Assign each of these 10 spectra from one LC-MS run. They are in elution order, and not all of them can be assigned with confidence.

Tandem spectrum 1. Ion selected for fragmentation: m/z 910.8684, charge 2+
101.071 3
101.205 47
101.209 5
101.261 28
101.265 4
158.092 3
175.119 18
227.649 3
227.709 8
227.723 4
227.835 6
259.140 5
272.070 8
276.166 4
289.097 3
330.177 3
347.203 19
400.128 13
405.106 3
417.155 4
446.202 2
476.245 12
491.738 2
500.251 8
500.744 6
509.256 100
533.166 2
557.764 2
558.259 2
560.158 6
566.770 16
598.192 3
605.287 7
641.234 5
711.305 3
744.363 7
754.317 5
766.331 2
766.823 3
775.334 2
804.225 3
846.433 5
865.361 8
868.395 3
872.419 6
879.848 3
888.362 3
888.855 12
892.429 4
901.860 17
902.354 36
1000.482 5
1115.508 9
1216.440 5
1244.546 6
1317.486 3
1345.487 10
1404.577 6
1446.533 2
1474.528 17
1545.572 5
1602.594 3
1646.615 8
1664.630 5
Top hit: C[Carbamidomethyl]QQ[Ammonia-loss]C[Carbamidomethyl]EDQQREEATR
Assignment confidence: 65%
Alternative assignments: C[Carbamidomethyl]Q[Ammonia-loss]QC[Carbamidomethyl]EDQQREEATR [5%]
The fragments leave the site open.
Identified fragments (top candidate):
101.071 3 imm. Q
101.205 47 ?
101.209 5 ?
101.261 28 ?
101.265 4 ?
158.092 3 y1-NH3
175.119 18 y1
227.649 3 ?
227.709 8 ?
227.723 4 ?
227.835 6 ?
259.140 5 y2-NH3
272.070 8 b2-NH3
276.166 4 y2
289.097 3 b2
330.177 3 y3-NH3
347.203 19 y3
400.128 13 b3
405.106 3 int(C[Carbamidomethyl]ED)
417.155 4 ?
446.202 2 ?
476.245 12 y4
491.738 2 ?
500.251 8 y8-H2O 2+
500.744 6 y8-NH3 2+
509.256 100 y8 2+
533.166 2 int(C[Carbamidomethyl]EDQ)
557.764 2 y9-H2O 2+
558.259 2 y9-NH3 2+
560.158 6 b4
566.770 16 y9 2+
598.192 3 ?
605.287 7 y5
641.234 5 ?
711.305 3 y11 2+
744.363 7 y6-NH3
754.317 5 ?
766.331 2 ?
766.823 3 y12 2+
775.334 2 ?
804.225 3 b6
846.433 5 ?
865.361 8 ?
868.395 3 ?
872.419 6 y7-NH3
879.848 3 ?
888.362 3 ?
888.855 12 ?
892.429 4 ?
901.860 17 prec-H2O 2+
902.354 36 prec-NH3 2+
1000.482 5 y8-NH3
1115.508 9 y9-NH3
1216.440 5 b9
1244.546 6 y10-NH3
1317.486 3 a10
1345.487 10 b10
1404.577 6 y11-NH3
1446.533 2 a11
1474.528 17 b11
1545.572 5 b12
1602.594 3 ?
1646.615 8 b13
1664.630 5 ?

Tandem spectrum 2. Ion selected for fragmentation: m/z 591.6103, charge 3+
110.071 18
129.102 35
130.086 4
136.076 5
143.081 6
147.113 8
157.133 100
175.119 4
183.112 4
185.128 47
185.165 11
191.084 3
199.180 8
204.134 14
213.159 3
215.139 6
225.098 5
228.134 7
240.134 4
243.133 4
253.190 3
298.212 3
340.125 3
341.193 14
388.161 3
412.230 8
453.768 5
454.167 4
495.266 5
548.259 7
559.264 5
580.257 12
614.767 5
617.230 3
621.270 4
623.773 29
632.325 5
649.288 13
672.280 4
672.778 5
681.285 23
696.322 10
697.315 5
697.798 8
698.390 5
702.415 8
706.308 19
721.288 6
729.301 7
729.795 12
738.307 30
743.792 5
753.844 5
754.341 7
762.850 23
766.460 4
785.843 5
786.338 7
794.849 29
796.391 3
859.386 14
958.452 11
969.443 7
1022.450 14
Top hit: ALLNN[Deamidated]SHYYHM[Oxidation]AHGK
Assignment confidence: 95%
Alternative assignments: none in contention
Molecular formula: C78H113N23O23S
Monoisotopic mass: 1771.8100 Da
Mass error: -0.5 ppm
Matched intensity: 81%
Identified fragments:
110.071 18 imm. H
129.102 35 y1-H2O
130.086 4 y1-NH3
136.076 5 imm. Y
143.081 6 ?
147.113 8 y1
157.133 100 a2
175.119 4 ?
183.112 4 ?
185.128 47 b2
185.165 11 ?
191.084 3 ?
199.180 8 ?
204.134 14 y2
213.159 3 ?
215.139 6 ?
225.098 5 int(SH)
228.134 7 int(LN)
240.134 4 ?
243.133 4 ?
253.190 3 ?
298.212 3 b3
340.125 3 int(N[Deamidated]SH)
341.193 14 y3
388.161 3 int(SHY)
412.230 8 y4
453.768 5 ?
454.167 4 int(NN[Deamidated]SH)
495.266 5 y5-CH4SO
548.259 7 y9-CH4SO 2+
559.264 5 y5
580.257 12 y9 2+
614.767 5 y10-H2O 2+
617.230 3 ?
621.270 4 ?
623.773 29 y10 2+
632.325 5 y6-CH4SO
649.288 13 y11-CH4SO 2+
672.280 4 y11-H2O 2+
672.778 5 y11-H2O 2+ isotope
681.285 23 y11 2+
696.322 10 y6
697.315 5 ?
697.798 8 ?
698.390 5 ?
702.415 8 ?
706.308 19 y12-CH4SO 2+
721.288 6 ?
729.301 7 y12-H2O 2+
729.795 12 y12-NH3 2+
738.307 30 y12 2+
743.792 5 ?
753.844 5 ?
754.341 7 ?
762.850 23 y13-CH4SO 2+
766.460 4 ?
785.843 5 y13-H2O 2+
786.338 7 y13-NH3 2+
794.849 29 y13 2+
796.391 3 ?
859.386 14 y7
958.452 11 y8-CH4SO
969.443 7 ?
1022.450 14 y8

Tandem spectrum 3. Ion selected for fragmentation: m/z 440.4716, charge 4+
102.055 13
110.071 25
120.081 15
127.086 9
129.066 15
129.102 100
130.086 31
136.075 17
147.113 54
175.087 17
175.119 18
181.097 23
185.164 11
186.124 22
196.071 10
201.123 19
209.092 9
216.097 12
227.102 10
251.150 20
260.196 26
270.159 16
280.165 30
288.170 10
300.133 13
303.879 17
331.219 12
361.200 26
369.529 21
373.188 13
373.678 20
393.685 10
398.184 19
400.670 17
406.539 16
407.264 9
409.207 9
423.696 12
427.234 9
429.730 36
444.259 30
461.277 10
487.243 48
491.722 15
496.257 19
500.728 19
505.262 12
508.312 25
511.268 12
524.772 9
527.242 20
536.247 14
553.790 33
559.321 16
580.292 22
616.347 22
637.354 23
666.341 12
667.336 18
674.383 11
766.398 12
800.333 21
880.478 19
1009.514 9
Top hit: LHM[Oxidation]LSSVDLNGQDRR with an M+2 precursor
Assignment confidence: 90%
Alternative assignments: none in contention
Molecular formula: C71H121N25O25S
Monoisotopic mass: 1755.8686 Da
Matched intensity: 18%
Identified fragments:
102.055 13 ?
110.071 25 imm. H
120.081 15 ?
127.086 9 ?
129.066 15 ?
129.102 100 ?
130.086 31 ?
136.075 17 ?
147.113 54 ?
175.087 17 ?
175.119 18 y1
181.097 23 ?
185.164 11 ?
186.124 22 ?
196.071 10 ?
201.123 19 ?
209.092 9 ?
216.097 12 ?
227.102 10 ?
251.150 20 b2
260.196 26 ?
270.159 16 ?
280.165 30 ?
288.170 10 ?
300.133 13 ?
303.879 17 ?
331.219 12 y2
361.200 26 ?
369.529 21 ?
373.188 13 y6 2+
373.678 20 ?
393.685 10 ?
398.184 19 b3
400.670 17 ?
406.539 16 ?
407.264 9 ?
409.207 9 ?
423.696 12 ?
427.234 9 ?
429.730 36 y7 2+
444.259 30 ?
461.277 10 ?
487.243 48 y8 2+
491.722 15 ?
496.257 19 ?
500.728 19 ?
505.262 12 ?
508.312 25 ?
511.268 12 b4
524.772 9 ?
527.242 20 ?
536.247 14 ?
553.790 33 ?
559.321 16 ?
580.292 22 y10 2+
616.347 22 ?
637.354 23 ?
666.341 12 ?
667.336 18 ?
674.383 11 ?
766.398 12 ?
800.333 21 ?
880.478 19 ?
1009.514 9 ?

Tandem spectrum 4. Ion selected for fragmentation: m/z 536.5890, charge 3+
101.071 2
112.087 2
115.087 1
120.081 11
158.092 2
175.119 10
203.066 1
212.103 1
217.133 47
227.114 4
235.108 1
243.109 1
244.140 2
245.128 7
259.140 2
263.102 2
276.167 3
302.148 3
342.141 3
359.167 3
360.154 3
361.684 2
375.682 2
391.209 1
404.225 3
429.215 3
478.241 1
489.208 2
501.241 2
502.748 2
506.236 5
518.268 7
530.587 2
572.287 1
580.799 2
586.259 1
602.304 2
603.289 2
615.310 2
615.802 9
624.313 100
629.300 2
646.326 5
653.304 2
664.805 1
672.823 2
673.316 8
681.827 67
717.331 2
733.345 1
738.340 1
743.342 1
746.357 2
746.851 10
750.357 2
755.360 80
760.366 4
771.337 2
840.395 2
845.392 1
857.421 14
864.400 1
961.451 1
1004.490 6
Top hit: unidentified

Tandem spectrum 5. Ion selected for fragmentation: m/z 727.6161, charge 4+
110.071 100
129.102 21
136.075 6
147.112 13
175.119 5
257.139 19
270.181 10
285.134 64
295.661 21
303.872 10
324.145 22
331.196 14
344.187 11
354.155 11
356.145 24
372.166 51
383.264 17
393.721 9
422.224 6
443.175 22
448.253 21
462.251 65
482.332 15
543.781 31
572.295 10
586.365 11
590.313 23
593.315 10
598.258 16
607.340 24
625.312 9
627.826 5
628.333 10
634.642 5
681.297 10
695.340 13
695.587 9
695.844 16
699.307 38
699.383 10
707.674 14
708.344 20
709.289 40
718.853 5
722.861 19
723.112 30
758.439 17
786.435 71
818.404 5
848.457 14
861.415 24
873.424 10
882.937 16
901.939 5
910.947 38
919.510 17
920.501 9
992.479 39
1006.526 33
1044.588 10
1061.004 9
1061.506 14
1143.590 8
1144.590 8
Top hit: RHQPAPVHYVSFQSEHSAFDRVPSK with an M+1 precursor
Assignment confidence: 99%
Alternative assignments: none in contention
Molecular formula: C130H192N40O37
Monoisotopic mass: 2905.4372 Da
Matched intensity: 56%
Identified fragments:
110.071 100 imm. H
129.102 21 y1-H2O
136.075 6 imm. Y
147.112 13 y1
175.119 5 ?
257.139 19 ?
270.181 10 ?
285.134 64 ?
295.661 21 b5 2+
303.872 10 ?
324.145 22 ?
331.196 14 y3
344.187 11 b6 2+
354.155 11 ?
356.145 24 ?
372.166 51 ?
383.264 17 ?
393.721 9 b7 2+
422.224 6 b3
443.175 22 ?
448.253 21 ?
462.251 65 b8 2+
482.332 15 ?
543.781 31 b9 2+
572.295 10 y10 2+
586.365 11 y5
590.313 23 b5
593.315 10 b10 2+
598.258 16 ?
607.340 24 ?
625.312 9 ?
627.826 5 b11-H2O 2+
628.333 10 b11-H2O 2+ isotope
634.642 5 ?
681.297 10 ?
695.340 13 ?
695.587 9 ?
695.844 16 ?
699.307 38 ?
699.383 10 ?
707.674 14 y18 3+
708.344 20 ?
709.289 40 ?
718.853 5 ?
722.861 19 prec-H2O 4+
723.112 30 prec-NH3 4+
758.439 17 a7
786.435 71 b7
818.404 5 ?
848.457 14 y7
861.415 24 y15 2+
873.424 10 b15-H2O 2+
882.937 16 ?
901.939 5 y16-H2O 2+
910.947 38 y16 2+
919.510 17 ?
920.501 9 ?
992.479 39 y17 2+
1006.526 33 y9
1044.588 10 ?
1061.004 9 y18 2+
1061.506 14 y18 2+ isotope
1143.590 8 y10
1144.590 8 y10 isotope

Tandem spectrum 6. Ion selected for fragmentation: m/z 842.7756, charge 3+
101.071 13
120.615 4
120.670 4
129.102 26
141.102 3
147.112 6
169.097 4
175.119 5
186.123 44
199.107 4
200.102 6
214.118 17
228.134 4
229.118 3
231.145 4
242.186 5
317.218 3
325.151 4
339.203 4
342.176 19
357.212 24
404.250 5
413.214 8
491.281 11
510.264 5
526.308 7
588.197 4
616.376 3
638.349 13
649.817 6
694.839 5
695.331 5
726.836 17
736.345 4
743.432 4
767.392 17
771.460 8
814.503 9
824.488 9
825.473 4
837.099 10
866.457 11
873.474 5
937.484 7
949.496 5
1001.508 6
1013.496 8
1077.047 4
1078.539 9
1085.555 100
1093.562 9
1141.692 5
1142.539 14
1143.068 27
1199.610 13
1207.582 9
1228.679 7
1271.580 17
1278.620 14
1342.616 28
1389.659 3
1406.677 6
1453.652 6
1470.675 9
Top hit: KLDPAQSASREN[Deamidated]LLEEQGSIALR
Assignment confidence: 40%
Alternative assignments: none in contention
Identified fragments:
101.071 13 imm. Q
120.615 4 ?
120.670 4 ?
129.102 26 ?
141.102 3 ?
147.112 6 ?
169.097 4 ?
175.119 5 y1
186.123 44 ?
199.107 4 ?
200.102 6 ?
214.118 17 ?
228.134 4 ?
229.118 3 ?
231.145 4 ?
242.186 5 b2
317.218 3 ?
325.151 4 ?
339.203 4 b3-H2O
342.176 19 ?
357.212 24 b3
404.250 5 ?
413.214 8 ?
491.281 11 ?
510.264 5 ?
526.308 7 ?
588.197 4 ?
616.376 3 y6
638.349 13 ?
649.817 6 b12 2+
694.839 5 ?
695.331 5 ?
726.836 17 ?
736.345 4 ?
743.432 4 ?
767.392 17 ?
771.460 8 ?
814.503 9 ?
824.488 9 ?
825.473 4 ?
837.099 10 prec-NH3 3+
866.457 11 ?
873.474 5 y8
937.484 7 y17 2+
949.496 5 ?
1001.508 6 y18 2+
1013.496 8 ?
1077.047 4 y20-NH3 2+
1078.539 9 ?
1085.555 100 y20 2+
1093.562 9 ?
1141.692 5 ?
1142.539 14 ?
1143.068 27 y21 2+
1199.610 13 y22 2+
1207.582 9 ?
1228.679 7 y11
1271.580 17 ?
1278.620 14 ?
1342.616 28 ?
1389.659 3 ?
1406.677 6 ?
1453.652 6 ?
1470.675 9 ?

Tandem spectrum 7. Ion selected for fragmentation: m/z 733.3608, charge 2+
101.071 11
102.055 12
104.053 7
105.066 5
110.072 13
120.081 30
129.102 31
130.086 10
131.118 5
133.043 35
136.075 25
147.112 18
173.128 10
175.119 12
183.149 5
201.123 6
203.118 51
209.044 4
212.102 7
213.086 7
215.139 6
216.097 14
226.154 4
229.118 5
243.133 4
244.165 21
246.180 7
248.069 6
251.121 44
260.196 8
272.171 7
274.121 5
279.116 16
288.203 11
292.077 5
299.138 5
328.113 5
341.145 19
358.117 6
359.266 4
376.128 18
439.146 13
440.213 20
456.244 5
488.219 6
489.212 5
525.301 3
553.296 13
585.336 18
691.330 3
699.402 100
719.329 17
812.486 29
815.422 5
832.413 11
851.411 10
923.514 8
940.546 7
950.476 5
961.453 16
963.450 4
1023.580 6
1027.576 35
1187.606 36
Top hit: FMC[Carbamidomethyl]SQLPN[Deamidated]QVLK
Assignment confidence: 65%
Alternative assignments: FMC[Carbamidomethyl]SQLPNQ[Deamidated]VLK [35%]
The fragments leave the site open.
Identified fragments (top candidate):
101.071 11 imm. Q
102.055 12 ?
104.053 7 imm. M
105.066 5 ?
110.072 13 ?
120.081 30 imm. F
129.102 31 y1-H2O
130.086 10 y1-NH3
131.118 5 ?
133.043 35 imm. C(cam)
136.075 25 ?
147.112 18 y1
173.128 10 ?
175.119 12 ?
183.149 5 ?
201.123 6 ?
203.118 51 ?
209.044 4 ?
212.102 7 ?
213.086 7 int(PN[Deamidated])
215.139 6 ?
216.097 14 int(SQ)
226.154 4 ?
229.118 5 ?
243.133 4 ?
244.165 21 ?
246.180 7 ?
248.069 6 int(C[Carbamidomethyl]S)
251.121 44 a2
260.196 8 y2
272.171 7 ?
274.121 5 ?
279.116 16 b2
288.203 11 ?
292.077 5 int(MC[Carbamidomethyl])
299.138 5 ?
328.113 5 ?
341.145 19 int(PN[Deamidated]Q)
358.117 6 int(C[Carbamidomethyl]SQ-H2O)
359.266 4 y3
376.128 18 int(C[Carbamidomethyl]SQ)
439.146 13 b3
440.213 20 int(PN[Deamidated]QV)
456.244 5 int(N[Deamidated]QVL)
488.219 6 ?
489.212 5 int(C[Carbamidomethyl]SQL)
525.301 3 ?
553.296 13 int(PN[Deamidated]QVL)
585.336 18 ?
691.330 3 ?
699.402 100 y6
719.329 17 ?
812.486 29 y7
815.422 5 ?
832.413 11 ?
851.411 10 ?
923.514 8 y8-NH3
940.546 7 y8
950.476 5 ?
961.453 16 ?
963.450 4 ?
1023.580 6 ?
1027.576 35 y9
1187.606 36 y10

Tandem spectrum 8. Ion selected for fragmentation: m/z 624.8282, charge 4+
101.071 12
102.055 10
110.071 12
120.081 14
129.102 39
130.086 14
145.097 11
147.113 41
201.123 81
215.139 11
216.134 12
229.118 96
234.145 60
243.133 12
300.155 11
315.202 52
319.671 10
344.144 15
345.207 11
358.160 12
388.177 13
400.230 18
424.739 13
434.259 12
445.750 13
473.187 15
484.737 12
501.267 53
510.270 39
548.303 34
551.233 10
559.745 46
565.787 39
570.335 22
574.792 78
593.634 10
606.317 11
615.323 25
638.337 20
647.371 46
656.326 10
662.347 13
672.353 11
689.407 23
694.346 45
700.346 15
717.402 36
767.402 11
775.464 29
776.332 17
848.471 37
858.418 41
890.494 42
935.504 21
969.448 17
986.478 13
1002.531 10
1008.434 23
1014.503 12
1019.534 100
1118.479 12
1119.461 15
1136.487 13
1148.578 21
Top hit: RKGVEFPM[Oxidation]ADLDALSPIHTPQR with an M+2 precursor
Assignment confidence: 85%
Alternative assignments: none in contention
Molecular formula: C109H176N32O33S
Monoisotopic mass: 2493.2798 Da
Matched intensity: 16%
Identified fragments:
101.071 12 imm. Q
102.055 10 imm. E
110.071 12 imm. H
120.081 14 imm. F
129.102 39 ?
130.086 14 ?
145.097 11 ?
147.113 41 ?
201.123 81 ?
215.139 11 ?
216.134 12 ?
229.118 96 ?
234.145 60 ?
243.133 12 ?
300.155 11 ?
315.202 52 ?
319.671 10 y5 2+
344.144 15 ?
345.207 11 ?
358.160 12 ?
388.177 13 ?
400.230 18 y3
424.739 13 y7 2+
434.259 12 ?
445.750 13 ?
473.187 15 ?
484.737 12 ?
501.267 53 ?
510.270 39 ?
548.303 34 ?
551.233 10 ?
559.745 46 ?
565.787 39 ?
570.335 22 b5
574.792 78 ?
593.634 10 ?
606.317 11 ?
615.323 25 ?
638.337 20 y5
647.371 46 ?
656.326 10 ?
662.347 13 ?
672.353 11 ?
689.407 23 a6
694.346 45 ?
700.346 15 ?
717.402 36 b6
767.402 11 y14 2+
775.464 29 ?
776.332 17 ?
848.471 37 y7
858.418 41 ?
890.494 42 ?
935.504 21 y8
969.448 17 ?
986.478 13 ?
1002.531 10 ?
1008.434 23 ?
1014.503 12 ?
1019.534 100 ?
1118.479 12 ?
1119.461 15 ?
1136.487 13 ?
1148.578 21 ?

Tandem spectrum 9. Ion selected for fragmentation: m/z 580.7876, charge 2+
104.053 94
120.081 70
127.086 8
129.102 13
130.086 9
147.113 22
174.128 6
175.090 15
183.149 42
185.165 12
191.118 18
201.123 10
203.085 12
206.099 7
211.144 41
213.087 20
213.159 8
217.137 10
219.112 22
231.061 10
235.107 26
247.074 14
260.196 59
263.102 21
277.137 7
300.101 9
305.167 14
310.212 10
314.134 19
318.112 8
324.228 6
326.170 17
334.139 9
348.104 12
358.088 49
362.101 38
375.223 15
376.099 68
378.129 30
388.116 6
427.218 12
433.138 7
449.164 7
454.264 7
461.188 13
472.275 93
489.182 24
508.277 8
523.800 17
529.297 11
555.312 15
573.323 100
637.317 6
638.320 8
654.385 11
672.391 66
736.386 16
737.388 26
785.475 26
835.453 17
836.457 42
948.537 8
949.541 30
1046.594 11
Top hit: C[Pyro-carbamidomethyl]TMLVTPDLK
Assignment confidence: 70%
Alternative assignments: none in contention
Identified fragments:
104.053 94 imm. M
120.081 70 ?
127.086 8 ?
129.102 13 y1-H2O
130.086 9 y1-NH3
147.113 22 y1
174.128 6 ?
175.090 15 ?
183.149 42 ?
185.165 12 int(LV-CO)
191.118 18 ?
201.123 10 int(VT)
203.085 12 ?
206.099 7 ?
211.144 41 ?
213.087 20 int(PD)
213.159 8 int(LV)
217.137 10 ?
219.112 22 ?
231.061 10 ?
235.107 26 ?
247.074 14 ?
260.196 59 y2
263.102 21 ?
277.137 7 ?
300.101 9 ?
305.167 14 ?
310.212 10 ?
314.134 19 int(TPD)
318.112 8 ?
324.228 6 ?
326.170 17 int(PDL)
334.139 9 ?
348.104 12 a3
358.088 49 b3-H2O
362.101 38 ?
375.223 15 y3
376.099 68 b3
378.129 30 ?
388.116 6 ?
427.218 12 int(TPDL)
433.138 7 ?
449.164 7 ?
454.264 7 y4-H2O
461.188 13 a4
472.275 93 y4
489.182 24 b4
508.277 8 ?
523.800 17 ?
529.297 11 ?
555.312 15 y5-H2O
573.323 100 y5
637.317 6 ?
638.320 8 ?
654.385 11 y6-H2O
672.391 66 y6
736.386 16 ?
737.388 26 ?
785.475 26 y7
835.453 17 ?
836.457 42 ?
948.537 8 ?
949.541 30 ?
1046.594 11 ?

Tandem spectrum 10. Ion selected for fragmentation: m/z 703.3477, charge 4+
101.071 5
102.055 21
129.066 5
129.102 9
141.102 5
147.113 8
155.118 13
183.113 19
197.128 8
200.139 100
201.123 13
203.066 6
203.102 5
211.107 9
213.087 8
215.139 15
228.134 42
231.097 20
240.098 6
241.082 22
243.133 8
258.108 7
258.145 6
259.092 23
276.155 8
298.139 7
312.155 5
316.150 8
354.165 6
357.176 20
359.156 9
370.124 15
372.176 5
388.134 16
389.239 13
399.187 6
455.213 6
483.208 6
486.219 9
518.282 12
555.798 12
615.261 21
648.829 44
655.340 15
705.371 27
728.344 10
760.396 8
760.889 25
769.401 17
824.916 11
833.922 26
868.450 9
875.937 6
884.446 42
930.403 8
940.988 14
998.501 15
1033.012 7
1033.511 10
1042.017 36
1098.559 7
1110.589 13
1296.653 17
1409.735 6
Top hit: NLQ[Deamidated]EEISDLTEQLGEGGKNVHELEK
Assignment confidence: 98%
Alternative assignments: none in contention
Molecular formula: C118H192N32O47
Monoisotopic mass: 2809.3618 Da
Mass error: -0.0 ppm
Matched intensity: 95%
Identified fragments:
101.071 5 imm. Q
102.055 21 imm. E
129.066 5 ?
129.102 9 y1-H2O
141.102 5 ?
147.113 8 y1
155.118 13 ?
183.113 19 int(IS-H2O)
197.128 8 int(LT-H2O)
200.139 100 a2
201.123 13 int(IS)
203.066 6 int(SD)
203.102 5 int(TE-CO)
211.107 9 b2-NH3
213.087 8 int(TE-H2O)
215.139 15 int(LT)
228.134 42 b2
231.097 20 int(TE)
240.098 6 int(EQ-H2O)
241.082 22 int(Q[Deamidated]E-H2O)
243.133 8 int(LQ[Deamidated])
258.108 7 int(EQ)
258.145 6 y2-H2O
259.092 23 int(Q[Deamidated]E)
276.155 8 y2
298.139 7 int(ISD-H2O)
312.155 5 ?
316.150 8 int(ISD)
354.165 6 int(LQ[Deamidated]E-H2O)
357.176 20 b3
359.156 9 int(TEQ)
370.124 15 int(Q[Deamidated]EE-H2O)
372.176 5 int(LQ[Deamidated]E)
388.134 16 int(Q[Deamidated]EE)
389.239 13 y3
399.187 6 ?
455.213 6 ?
483.208 6 ?
486.219 9 b4
518.282 12 y4
555.798 12 y10 2+
615.261 21 b5
648.829 44 y12 2+
655.340 15 y5
705.371 27 y13 2+
728.344 10 b6
760.396 8 y14-H2O 2+
760.889 25 y14-NH3 2+
769.401 17 y14 2+
824.916 11 y15-H2O 2+
833.922 26 y15 2+
868.450 9 y7
875.937 6 y16-NH3 2+
884.446 42 y16 2+
930.403 8 b8
940.988 14 y17 2+
998.501 15 y18 2+
1033.012 7 y19-H2O 2+
1033.511 10 y19-NH3 2+
1042.017 36 y19 2+
1098.559 7 y20 2+
1110.589 13 y10
1296.653 17 y12
1409.735 6 y13

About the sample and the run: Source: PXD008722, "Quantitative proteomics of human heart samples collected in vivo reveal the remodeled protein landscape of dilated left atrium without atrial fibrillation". The sample was taken from Homo sapiens. Protein digestion was performed with trypsin. MS2 spectra: HCD, acquired on Q Exactive.